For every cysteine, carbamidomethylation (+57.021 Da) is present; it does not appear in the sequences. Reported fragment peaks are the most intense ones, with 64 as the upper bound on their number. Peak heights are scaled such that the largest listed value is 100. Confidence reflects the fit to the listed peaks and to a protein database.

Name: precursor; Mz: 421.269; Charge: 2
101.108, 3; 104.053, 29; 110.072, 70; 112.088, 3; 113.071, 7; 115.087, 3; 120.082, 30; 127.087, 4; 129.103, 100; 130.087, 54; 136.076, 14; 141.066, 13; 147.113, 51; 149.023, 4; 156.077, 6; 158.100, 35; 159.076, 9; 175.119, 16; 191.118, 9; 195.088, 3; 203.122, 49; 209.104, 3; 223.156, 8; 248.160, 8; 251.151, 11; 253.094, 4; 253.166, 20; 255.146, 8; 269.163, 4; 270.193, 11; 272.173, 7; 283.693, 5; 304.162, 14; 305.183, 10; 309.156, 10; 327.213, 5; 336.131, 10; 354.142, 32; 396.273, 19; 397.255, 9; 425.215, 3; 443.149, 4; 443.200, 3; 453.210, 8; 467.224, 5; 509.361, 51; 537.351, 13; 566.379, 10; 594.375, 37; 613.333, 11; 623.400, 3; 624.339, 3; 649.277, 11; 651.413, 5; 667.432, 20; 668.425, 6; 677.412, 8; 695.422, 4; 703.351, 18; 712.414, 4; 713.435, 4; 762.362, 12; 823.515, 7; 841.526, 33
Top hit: LRGPIGTK (confidence 98%)
Elemental formula: C37H68N12O10; Matched intensity: 37%; Bonds covered: 5 of 7; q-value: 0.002; Precursor neutral mass: 840.523 Da
Assignments: y1-H2O+ = 129.103; y1-NH3+ = 130.087; y1+ = 147.113; b6+ = 594.375; p+ = 841.526; b2-NH3+ = 253.166; b5+ = 537.351; b2+ = 270.193; y3+ = 305.183; a6+ = 566.379; b7-H2O+ = 677.412; y2+ = 248.160; b3+ = 327.213; b7+ = 695.422; imm R-NH3 = 112.088; imm K = 101.108

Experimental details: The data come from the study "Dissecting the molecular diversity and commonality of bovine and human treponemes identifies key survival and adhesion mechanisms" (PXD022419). Protease used: trypsin. The experiment used Q Exactive as its mass spectrometer.